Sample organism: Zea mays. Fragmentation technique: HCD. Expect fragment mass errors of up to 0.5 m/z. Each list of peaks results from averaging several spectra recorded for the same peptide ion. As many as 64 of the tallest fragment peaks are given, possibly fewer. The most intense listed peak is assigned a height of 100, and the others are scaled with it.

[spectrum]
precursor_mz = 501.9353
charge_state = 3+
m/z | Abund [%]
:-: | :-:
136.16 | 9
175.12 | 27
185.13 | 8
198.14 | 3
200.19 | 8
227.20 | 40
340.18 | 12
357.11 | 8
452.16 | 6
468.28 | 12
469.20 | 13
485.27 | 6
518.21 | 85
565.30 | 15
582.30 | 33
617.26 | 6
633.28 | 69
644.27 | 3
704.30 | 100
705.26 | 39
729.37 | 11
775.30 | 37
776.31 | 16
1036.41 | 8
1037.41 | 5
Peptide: LLLQNFAADSQQR - almost certain, 99%
Modified residues: none; Chemical formula: C65H106N20O21; Theoretical neutral mass: 1502.7841 Da; Share of listed intensity explained: 88%; Order not shown by the fragments: S10-Q12
Identified fragments:
175.12  y1
227.20  b2
340.18  b3
468.28  b4
518.21  y4
565.30  b5-NH3
582.30  b5
633.28  y5
704.30  y6
705.26  y6 isotope
729.37  b6
775.30  y7
776.31  y7 isotope
1036.41  y9
1037.41  y9 isotope